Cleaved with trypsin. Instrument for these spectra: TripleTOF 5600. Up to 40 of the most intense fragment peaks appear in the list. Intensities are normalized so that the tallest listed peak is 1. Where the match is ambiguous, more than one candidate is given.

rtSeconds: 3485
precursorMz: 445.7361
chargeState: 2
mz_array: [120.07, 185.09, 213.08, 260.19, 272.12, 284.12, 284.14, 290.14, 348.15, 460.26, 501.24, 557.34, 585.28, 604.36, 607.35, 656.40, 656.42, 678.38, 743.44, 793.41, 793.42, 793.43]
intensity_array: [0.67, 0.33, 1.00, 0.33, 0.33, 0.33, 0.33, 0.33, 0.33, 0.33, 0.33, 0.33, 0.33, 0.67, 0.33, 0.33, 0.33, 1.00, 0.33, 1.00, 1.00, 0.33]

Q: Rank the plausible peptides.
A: PDAFAELK [95%]

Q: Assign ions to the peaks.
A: 213.08 is b2 | 678.38 is y6 | 793.41 is y7 | 260.19 is y2 | 284.12 is b3 | 348.15 is int. FAE | 607.35 is y5

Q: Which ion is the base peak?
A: m/z 213.08 corresponds to b2, i.e. the first 2 residues (PD), charge 1+.

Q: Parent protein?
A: Chlorophyll a-b binding protein, chloroplastic (Lhcb3, Q9ZSJ4), residues 207 to 214.

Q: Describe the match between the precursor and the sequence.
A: Compared with the calculated m/z (445.7345), the error amounts to +3.5 ppm.

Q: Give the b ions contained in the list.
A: b2 and b3.